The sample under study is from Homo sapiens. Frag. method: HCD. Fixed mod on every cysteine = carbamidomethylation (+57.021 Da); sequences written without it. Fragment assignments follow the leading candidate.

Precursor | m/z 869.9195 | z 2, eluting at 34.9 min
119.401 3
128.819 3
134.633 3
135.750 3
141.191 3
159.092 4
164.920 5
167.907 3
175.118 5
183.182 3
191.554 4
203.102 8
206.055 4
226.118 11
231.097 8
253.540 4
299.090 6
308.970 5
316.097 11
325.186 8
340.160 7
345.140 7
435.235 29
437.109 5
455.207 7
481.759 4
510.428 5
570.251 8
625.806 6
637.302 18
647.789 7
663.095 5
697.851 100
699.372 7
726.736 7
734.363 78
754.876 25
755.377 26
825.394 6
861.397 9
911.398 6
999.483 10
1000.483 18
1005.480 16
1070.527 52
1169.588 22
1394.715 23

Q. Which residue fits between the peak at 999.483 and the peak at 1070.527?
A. Gap: 71.044 | Match: alanine (A) | Residue mass: 71.037

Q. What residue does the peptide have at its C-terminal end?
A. Arginine, written R.

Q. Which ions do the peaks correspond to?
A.
y12++ 697.851
y6 734.363
y9 1070.527
y3 435.235
y13++ iso1 755.377
y13++ 754.876
y12 1394.715
y10 1169.588
b9 1005.480
int. PQ 226.118
y8 999.483
p-NH3++ 861.397
int. PQV 325.186
b5 570.251
b2 231.097
a2 203.102
b3 345.140
int. NPQ 340.160
y1 175.118

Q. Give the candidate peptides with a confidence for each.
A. TENPQVAQHPMAPYR
Estimated confidence: 99%

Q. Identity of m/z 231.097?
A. The peak at m/z 231.097 is b2: the first 2 residues (TE), charge 1+.